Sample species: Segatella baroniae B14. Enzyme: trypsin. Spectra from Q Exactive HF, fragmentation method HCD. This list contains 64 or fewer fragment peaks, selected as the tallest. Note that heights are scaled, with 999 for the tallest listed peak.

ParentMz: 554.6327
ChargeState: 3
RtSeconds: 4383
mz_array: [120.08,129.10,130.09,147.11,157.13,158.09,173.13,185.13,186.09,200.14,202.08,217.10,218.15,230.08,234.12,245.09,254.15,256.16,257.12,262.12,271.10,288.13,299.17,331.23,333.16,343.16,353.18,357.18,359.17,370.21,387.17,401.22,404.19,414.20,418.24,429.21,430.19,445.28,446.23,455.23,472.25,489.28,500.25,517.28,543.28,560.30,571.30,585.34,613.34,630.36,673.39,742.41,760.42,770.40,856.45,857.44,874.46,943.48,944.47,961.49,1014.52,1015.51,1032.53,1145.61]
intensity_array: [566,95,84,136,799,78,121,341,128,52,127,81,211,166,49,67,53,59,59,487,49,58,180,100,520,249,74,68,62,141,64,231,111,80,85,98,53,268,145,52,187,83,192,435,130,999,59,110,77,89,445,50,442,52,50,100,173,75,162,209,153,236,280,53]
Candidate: ALFNAIASNSIDNLAK (prob. 0.99)
Modified residues: none; Theoretical neutral mass: 1660.8784 Da; Share of listed intensity explained: 83%; Backbone bonds with an ion: 12 of 15; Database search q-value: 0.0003; Species: Segatella baroniae; Measured neutral mass: 1660.876 Da; Order not fixed by the main ion series: A1-L2, F3-A5
Labelled peaks:
147.11,y1+ +K
218.15,y2+ +A
331.23,y3+ +L
445.28,y4+ +N
560.30,y5+ +D
673.39,y6+ +I
760.42,y7+ +S
874.46,y8+ +N
961.49,y9+ +S
1032.53,y10+ +A
1145.61,y11+ +I
185.13,b2+ +AL
517.28,b5+ +FNA
630.36,b6+ +I
129.10,y1-H2O+
130.09,y1-NH3+
200.14,y2-H2O+
543.28,y5-NH3+
742.41,y7-H2O+
856.45,y8-H2O+
857.44,y8-NH3+
943.48,y9-H2O+
944.47,y9-NH3+
1014.52,y10-H2O+
1015.51,y10-NH3+
429.21,b4-NH3+
500.25,b5-NH3+
157.13,a2+
489.28,a5+
158.09,NA-CO internal
186.09,NA internal
202.08,SN internal
230.08,DN internal
234.12,FN-CO internal
256.16,AIA internal
262.12,FN internal
299.17,NAI internal
333.16,FNA internal
343.16,IDN internal
370.21,NAIA internal
414.20,DNLA internal
430.19,NSID internal
120.08,immonium F